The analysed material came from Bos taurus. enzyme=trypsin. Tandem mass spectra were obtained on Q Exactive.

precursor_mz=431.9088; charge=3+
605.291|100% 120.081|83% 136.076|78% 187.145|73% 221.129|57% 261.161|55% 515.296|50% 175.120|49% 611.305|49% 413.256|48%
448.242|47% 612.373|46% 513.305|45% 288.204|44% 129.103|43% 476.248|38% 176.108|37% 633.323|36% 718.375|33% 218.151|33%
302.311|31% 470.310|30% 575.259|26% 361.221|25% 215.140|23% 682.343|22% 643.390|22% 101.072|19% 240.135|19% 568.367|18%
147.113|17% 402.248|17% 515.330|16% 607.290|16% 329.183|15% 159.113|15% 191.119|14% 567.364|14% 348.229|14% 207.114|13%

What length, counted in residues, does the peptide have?
12 residues in total.

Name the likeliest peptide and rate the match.
KIVGDVAYTEAK [0.99]

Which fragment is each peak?
y1-H2O = 129.10; imm Y = 136.08; y1 = 147.11; y2 = 218.15; y3-H2O = 329.18; y4 = 448.24; b5 = 513.31; y5 = 611.31; b6 = 612.37; y6 = 682.34

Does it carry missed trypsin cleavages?
1 (after K1).

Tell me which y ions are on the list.
y1, y2, y4, y5 and y6.